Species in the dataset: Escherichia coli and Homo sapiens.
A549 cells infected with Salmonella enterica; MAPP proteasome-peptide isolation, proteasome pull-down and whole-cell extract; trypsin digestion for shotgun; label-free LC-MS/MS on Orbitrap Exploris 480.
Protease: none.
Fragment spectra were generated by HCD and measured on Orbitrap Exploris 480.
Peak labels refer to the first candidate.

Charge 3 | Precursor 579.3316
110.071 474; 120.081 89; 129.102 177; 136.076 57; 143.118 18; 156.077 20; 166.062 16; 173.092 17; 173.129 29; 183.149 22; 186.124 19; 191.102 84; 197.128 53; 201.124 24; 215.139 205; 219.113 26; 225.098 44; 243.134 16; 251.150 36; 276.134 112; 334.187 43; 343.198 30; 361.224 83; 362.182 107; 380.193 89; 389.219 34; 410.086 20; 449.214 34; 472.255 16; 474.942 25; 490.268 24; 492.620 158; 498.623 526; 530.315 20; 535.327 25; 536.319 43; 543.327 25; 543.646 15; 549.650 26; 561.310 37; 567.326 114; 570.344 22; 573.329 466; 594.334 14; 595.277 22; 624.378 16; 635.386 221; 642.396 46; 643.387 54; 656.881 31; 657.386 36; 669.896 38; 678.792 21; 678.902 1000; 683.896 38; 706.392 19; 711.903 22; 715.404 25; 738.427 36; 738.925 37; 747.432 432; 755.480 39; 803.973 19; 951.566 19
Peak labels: {"H immonium": 110.07, "y2-H2O+": 173.09, "SL-CO internal": 173.13, "y2+": 191.10, "SL internal": 201.12, "a2+": 215.14, "HS internal": 225.10, "b2+": 243.13, "LH internal": 251.15, "b3-H2O+": 362.18, "b3+": 380.19, "b4-H2O+": 449.21, "y14+++": 498.62, "y10++": 535.33, "y15+++": 536.32, "p-H2O+++": 573.33, "y6-H2O+": 624.38, "y12++": 635.39, "y6+": 642.40, "y13-H2O++": 669.90, "y13++": 678.90, "b13-NH3++": 715.40, "y14-H2O++": 738.43, "y14-NH3++": 738.93, "y14++": 747.43, "y7+": 755.48, "y15++": 803.97, "y9-NH3+": 951.57}
Potential peptides:
* ELHSLSTGRLPRVVTA, probability 99%
Calculated monoisotopic mass: 1734.9741 Da
Protein: Proteasome subunit beta type-7 (PSMB7, Q99436)
Organism: Homo sapiens